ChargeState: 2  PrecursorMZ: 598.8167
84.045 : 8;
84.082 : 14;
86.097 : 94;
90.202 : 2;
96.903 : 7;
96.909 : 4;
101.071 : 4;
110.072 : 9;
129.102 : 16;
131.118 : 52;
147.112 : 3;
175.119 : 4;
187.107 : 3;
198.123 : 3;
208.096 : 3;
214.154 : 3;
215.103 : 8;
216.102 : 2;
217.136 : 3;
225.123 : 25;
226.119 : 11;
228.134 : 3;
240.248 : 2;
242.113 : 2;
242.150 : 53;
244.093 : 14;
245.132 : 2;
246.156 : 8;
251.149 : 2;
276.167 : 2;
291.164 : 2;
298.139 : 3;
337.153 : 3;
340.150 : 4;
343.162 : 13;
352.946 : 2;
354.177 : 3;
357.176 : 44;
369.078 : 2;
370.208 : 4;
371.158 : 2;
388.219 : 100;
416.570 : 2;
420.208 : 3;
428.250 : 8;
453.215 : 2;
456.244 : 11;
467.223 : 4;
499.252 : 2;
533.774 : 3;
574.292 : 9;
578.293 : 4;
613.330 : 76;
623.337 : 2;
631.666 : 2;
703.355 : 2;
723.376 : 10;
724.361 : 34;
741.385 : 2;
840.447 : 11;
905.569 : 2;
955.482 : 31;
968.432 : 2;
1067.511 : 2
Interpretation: LQDVQPQPGSK
Probability correct: 0.99
Precursor mass error: -0.7 ppm
Explained intensity: 80%
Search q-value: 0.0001
Measured neutral mass: 1195.619 Da
Peak assignments: 147.112: y1; 291.164: y3; 388.219: y4; 613.330: y6; 741.385: y7; 840.447: y8; 955.482: y9; 242.150: b2; 357.176: b3; 456.244: b4; 129.102: y1-H2O; 370.208: y4-H2O; 499.252: y5-NH3; 723.376: y7-H2O; 724.361: y7-NH3; 225.123: b2-NH3; 340.150: b3-NH3; 214.154: a2; 428.250: a4; 187.107: internal DV-CO; 198.123: internal QP-CO; 215.103: internal DV; 226.119: internal QP; 228.134: internal VQ; 242.113: internal PGS; 244.093: internal QD; 343.162: internal QDV; 354.177: internal QPQ; 467.223: internal PQPGS; 84.045: Imm-Q-NH3; 84.082: Imm-K-NH3; 86.097: Imm-L/I; 101.071: Imm-Q

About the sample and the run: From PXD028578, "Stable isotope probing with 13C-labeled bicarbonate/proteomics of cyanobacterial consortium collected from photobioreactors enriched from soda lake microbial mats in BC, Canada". Cell pellets lysed in SDT buffer with bead beating and heating; FASP tryptic digestion; nanoLC on 50 cm PepMap C18 column, 260 min gradient, Q Exactive Plus Orbitrap; 13C/12C of peptides by Calis-p. The sample: organism: cyanobacterial consortium (Candidatus Phormidium alkaliphilum with heterotrophic bacteria); material: cell pellet; treatment: 13C-bicarbonate (2% 13C); setting: stirred photobioreactor, 16:8 h light:dark. The digestion used trypsin. Fragmentation type: HCD.